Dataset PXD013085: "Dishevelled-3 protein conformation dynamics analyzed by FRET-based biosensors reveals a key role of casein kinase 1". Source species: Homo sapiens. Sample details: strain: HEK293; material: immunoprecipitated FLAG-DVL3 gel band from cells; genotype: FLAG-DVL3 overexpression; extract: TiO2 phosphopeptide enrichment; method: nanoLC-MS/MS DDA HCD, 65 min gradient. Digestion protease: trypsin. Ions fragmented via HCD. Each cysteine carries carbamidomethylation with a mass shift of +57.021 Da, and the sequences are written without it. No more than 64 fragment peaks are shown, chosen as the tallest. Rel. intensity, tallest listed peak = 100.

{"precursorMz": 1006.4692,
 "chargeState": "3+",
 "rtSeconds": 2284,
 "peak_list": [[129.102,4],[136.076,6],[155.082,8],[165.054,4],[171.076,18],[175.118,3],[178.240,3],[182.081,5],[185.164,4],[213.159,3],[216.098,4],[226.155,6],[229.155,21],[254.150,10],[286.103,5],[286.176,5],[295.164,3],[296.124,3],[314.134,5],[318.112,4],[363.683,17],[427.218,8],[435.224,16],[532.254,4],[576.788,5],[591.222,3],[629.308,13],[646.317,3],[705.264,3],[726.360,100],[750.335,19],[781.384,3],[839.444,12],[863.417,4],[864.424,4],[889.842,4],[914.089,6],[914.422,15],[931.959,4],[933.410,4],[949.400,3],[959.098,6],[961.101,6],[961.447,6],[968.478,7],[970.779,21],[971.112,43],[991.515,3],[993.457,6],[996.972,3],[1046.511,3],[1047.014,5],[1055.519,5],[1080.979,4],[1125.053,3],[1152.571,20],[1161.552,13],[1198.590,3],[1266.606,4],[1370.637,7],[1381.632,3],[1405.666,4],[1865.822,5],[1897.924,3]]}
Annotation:
ion	m/z
y6	726.360
y10	1152.571
y6 2+	363.683
b12	1161.552
y5	629.308
y7	839.444
int PSEL	427.218
y8	968.478
b10	993.457
y10 2+	576.788
int PSE	314.134
b18	1865.822
y9	1055.519
y4	532.254
b14	1405.666
a2	185.164
b18 2+	933.410
y11	1266.606
y1	175.118
int PFCADN	705.264
int PFCAD	591.222
b2	213.159
int PSE-H2O	296.124
y12	1381.632
b8	781.384
Assignment: LVSAEGSHPDPAPFCADNPSELPPPMER (high)
Elemental formula: C130H197N35O44S2 | Monoisotopic mass: 3016.3695 Da | Share of listed intensity explained: 46% | Bonds covered: 15 of 27 | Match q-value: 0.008 | Protein's organism: Homo sapiens | Neutral mass: 3016.386 Da | Order not fixed by the main ion series: L1-V2, S3-H8, P9-D10, P11-A12, P13-F14, C15-A16, P25-E27